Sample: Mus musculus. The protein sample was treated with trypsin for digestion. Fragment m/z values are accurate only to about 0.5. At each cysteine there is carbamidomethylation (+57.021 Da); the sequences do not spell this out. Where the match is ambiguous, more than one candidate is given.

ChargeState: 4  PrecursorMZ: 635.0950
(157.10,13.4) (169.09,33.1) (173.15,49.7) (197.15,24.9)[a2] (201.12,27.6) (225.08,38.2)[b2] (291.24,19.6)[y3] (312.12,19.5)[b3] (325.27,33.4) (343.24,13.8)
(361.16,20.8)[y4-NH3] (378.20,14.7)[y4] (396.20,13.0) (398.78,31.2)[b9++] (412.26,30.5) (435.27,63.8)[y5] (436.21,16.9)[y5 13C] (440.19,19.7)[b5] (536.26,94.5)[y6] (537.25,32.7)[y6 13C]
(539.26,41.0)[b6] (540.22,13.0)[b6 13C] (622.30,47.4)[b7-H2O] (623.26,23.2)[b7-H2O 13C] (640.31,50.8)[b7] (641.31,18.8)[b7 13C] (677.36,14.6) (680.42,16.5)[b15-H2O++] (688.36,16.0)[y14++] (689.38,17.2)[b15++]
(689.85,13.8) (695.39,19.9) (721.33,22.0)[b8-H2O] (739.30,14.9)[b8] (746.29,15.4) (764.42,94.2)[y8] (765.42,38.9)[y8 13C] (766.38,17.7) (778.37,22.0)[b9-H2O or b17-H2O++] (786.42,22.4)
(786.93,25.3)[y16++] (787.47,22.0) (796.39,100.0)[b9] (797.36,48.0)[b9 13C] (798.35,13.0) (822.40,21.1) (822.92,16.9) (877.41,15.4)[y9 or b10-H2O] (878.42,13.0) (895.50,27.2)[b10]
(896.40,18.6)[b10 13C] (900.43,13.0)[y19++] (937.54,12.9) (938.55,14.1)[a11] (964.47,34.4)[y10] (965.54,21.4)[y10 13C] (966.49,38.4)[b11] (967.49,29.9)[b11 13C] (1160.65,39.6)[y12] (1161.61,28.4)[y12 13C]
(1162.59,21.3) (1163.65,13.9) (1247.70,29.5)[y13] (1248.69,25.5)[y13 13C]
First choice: SHSAGVTVGVAPVKSPVSIEVTGSGSK - high, 99%
Elemental formula: C109H185N31O38
Theoretical neutral mass: 2536.3497 Da
Precursor mass error: +0.5 ppm
Matched intensity: 75%
Protein: Complement component C8 alpha chain (C8a, Q8K182)
Location: 245-271
Protein's organism: Mus musculus
Order not fixed by the main ion series: S1-H2, A4-G5, P12-V13, P16-V17, S18-I19, E20-V21, G25-K27